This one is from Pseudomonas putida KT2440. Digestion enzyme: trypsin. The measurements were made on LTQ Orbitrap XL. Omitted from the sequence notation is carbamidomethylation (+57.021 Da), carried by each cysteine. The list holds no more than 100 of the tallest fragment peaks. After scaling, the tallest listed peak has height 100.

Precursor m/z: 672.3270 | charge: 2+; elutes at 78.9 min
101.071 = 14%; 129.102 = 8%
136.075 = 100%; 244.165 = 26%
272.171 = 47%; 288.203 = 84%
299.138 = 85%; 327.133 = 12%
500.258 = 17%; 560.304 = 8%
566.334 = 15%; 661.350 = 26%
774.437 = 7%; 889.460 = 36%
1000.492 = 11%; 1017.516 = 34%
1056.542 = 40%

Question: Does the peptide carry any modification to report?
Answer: No reportable modification.

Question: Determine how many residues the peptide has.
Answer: The peptide is 12 residues long.

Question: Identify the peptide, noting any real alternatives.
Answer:
1. YYQDLTSTGAPK - 99%

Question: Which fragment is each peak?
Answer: 136.075 = immonium Y; 299.138 = a2; 889.460 = y9; 1017.516 = y10; 244.165 = y2; 661.350 = y7; 500.258 = y10-H2O^2+; 101.071 = immonium Q; 327.133 = b2; 1000.492 = y10-NH3; 560.304 = y6; 129.102 = y1-H2O; 774.437 = y8

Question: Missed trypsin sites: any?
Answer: Missed sites: 0.

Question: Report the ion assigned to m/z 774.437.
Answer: What appears at m/z 774.437 is y8, namely the last 8 residues (LTSTGAPK), charge 1+.